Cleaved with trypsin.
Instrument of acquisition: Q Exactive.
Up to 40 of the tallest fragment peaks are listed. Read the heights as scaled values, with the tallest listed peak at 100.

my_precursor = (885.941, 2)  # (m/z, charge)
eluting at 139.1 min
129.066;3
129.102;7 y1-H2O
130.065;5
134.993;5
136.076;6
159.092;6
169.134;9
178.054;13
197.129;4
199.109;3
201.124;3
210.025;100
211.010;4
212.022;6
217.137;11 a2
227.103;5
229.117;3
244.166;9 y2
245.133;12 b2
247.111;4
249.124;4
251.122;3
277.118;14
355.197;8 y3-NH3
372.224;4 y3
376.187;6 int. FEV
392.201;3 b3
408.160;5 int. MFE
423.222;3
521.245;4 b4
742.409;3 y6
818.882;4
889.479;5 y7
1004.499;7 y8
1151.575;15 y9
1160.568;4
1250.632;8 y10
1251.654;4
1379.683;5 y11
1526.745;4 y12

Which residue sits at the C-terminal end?
K = lysine.

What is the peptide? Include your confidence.
#1 LMFEVFDFEQIQPK: firm, 99%

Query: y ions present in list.
y2, y3, y6, y7, y8, y9, y10, y11 and y12.

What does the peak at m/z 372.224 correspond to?
m/z 372.224 corresponds to y3, i.e. the last 3 residues (QPK), charge 1+.

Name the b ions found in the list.
b2, b3 and b4.

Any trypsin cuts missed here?
Zero missed sites.